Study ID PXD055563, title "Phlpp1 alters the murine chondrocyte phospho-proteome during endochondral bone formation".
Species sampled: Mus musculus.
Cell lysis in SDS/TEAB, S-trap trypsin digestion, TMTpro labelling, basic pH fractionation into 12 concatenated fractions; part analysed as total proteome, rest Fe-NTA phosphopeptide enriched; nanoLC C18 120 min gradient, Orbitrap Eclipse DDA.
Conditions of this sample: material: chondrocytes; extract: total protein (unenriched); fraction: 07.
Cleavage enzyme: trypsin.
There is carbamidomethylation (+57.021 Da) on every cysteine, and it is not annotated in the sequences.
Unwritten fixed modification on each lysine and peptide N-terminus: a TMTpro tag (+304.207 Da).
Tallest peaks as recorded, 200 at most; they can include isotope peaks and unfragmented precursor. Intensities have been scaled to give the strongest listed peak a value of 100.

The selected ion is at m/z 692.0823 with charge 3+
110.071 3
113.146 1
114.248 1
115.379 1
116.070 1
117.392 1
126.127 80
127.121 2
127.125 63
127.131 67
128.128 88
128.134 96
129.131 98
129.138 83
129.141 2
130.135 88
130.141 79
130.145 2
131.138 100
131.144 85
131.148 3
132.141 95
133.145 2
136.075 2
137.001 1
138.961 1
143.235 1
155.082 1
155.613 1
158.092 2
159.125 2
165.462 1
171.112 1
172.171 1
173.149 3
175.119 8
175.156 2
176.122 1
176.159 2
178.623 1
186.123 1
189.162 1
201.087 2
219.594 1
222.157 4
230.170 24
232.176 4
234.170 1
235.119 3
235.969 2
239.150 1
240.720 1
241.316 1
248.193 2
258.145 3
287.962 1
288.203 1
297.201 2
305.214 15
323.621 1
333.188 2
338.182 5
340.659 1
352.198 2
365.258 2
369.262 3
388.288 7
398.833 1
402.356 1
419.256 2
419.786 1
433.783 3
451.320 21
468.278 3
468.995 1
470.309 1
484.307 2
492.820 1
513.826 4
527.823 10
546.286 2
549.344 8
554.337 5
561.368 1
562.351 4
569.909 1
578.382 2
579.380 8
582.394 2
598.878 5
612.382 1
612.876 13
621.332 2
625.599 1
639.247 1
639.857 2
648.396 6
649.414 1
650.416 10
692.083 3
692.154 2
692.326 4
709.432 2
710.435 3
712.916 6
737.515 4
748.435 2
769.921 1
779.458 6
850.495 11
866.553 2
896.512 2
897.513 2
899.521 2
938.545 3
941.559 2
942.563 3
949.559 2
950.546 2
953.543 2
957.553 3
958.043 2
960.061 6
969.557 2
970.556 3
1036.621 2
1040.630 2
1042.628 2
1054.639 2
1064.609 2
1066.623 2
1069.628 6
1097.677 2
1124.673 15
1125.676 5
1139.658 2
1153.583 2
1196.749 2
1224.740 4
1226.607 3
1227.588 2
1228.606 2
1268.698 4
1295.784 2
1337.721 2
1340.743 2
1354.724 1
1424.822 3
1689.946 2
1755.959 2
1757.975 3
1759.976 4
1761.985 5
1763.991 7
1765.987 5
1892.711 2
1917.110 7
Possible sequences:
- KETSAVAEAQK (confidence 99%)
PTMs: only the fixed ones; Calculated monoisotopic mass: 2073.2252 Da; Mass error: -0.0 ppm; Explained intensity: 80%; Cleavages seen: 10 of 10; Source protein: N-alpha-acetyltransferase 35, NatC auxiliary subunit (Naa35, Q6PHQ8); Measured neutral mass: 2073.225 Da
Assigned peaks:
| m/z | ion |
|---|---|
| 126.127 | reporter ion |
| 127.121 | reporter ion |
| 127.125 | reporter ion |
| 127.131 | reporter ion |
| 128.128 | reporter ion |
| 128.134 | reporter ion |
| 129.131 | reporter ion |
| 129.138 | reporter ion |
| 129.141 | reporter ion |
| 130.135 | reporter ion |
| 130.141 | reporter ion |
| 130.145 | reporter ion |
| 131.138 | reporter ion |
| 131.144 | reporter ion |
| 131.148 | reporter ion |
| 132.141 | reporter ion |
| 133.145 | reporter ion |
| 258.145 | SAV internal |
| 305.214 | intact tag |
| 369.262 | b1^2 |
| 433.783 | b2^2 |
| 451.320 | y1 |
| 484.307 | b3^2 |
| 527.823 | b4^2 |
| 554.337 | b5-H2O^2 |
| 561.368 | y2-H2O |
| 562.351 | y2-NH3 |
| 579.380 | y2 |
| 612.876 | b6^2 |
| 648.396 | b7^2 |
| 650.416 | y3 |
| 692.083 | precursor^3 |
| 712.916 | b8^2 |
| 737.515 | b1 |
| 748.435 | b9^2 |
| 779.458 | y4 |
| 850.495 | y5 |
| 866.553 | b2 |
| 949.559 | y6 |
| 1036.621 | b4-H2O |
| 1054.639 | b4 |
| 1196.749 | a6 |
| 1224.740 | b6 |
| 1295.784 | b7 |
| 1337.721 | y10 |
| 1424.822 | b8 |